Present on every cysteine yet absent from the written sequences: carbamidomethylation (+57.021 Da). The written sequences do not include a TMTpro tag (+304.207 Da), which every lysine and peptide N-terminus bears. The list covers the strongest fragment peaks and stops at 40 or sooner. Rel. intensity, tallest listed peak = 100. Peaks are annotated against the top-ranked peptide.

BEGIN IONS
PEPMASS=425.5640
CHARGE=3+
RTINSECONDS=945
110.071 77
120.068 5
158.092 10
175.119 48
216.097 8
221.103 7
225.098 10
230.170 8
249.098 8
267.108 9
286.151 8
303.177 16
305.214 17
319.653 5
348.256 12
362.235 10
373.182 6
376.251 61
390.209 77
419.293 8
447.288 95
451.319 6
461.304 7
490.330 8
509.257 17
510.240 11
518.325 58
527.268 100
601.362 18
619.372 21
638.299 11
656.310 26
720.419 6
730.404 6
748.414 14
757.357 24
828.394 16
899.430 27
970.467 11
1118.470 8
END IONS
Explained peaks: y4 (527.268) | b2 (447.288) | y3 (390.209) | imm(H) (110.071) | b1 (376.251) | b3 (518.325) | y1 (175.119) | y8 (899.430) | y5 (656.310) | y6 (757.357) | b4 (619.372) | b4-18 (601.362) | cleaved tag (305.214) | y4-18 (509.257) | y7 (828.394) | y2 (303.177) | b5 (748.414) | a1 (348.256) | y4-17 (510.240) | y5-18 (638.299) | int. HS (225.098) | y1-17 (158.092) | int. EH (267.108) | int. SQ (216.097) | a3 (490.330) | a2 (419.293) | int. EH-18 (249.098) | y2-17 (286.151) | b5-18 (730.404) | y3-17 (373.182) | a5 (720.419) | y5-18^2 (319.653)
Top hit: AAATEHSQR
Chance of being right: 99%
PTMs: only the fixed ones; Theoretical neutral mass: 1273.6700 Da; Intensity explained: 93%; Backbone bonds with an ion: 8 of 8; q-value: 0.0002; From protein: 26S proteasome non-ATPase regulatory subunit 3 (Psmd3, P14685); Location: 53-61; Order taken from the database: none

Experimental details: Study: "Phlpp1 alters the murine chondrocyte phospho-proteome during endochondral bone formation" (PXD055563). organism=Mus musculus. The sample: material: chondrocytes; extract: total protein (unenriched); fraction: 03. The enzyme used for digestion was trypsin. Acquisition was done on Orbitrap Fusion Lumos.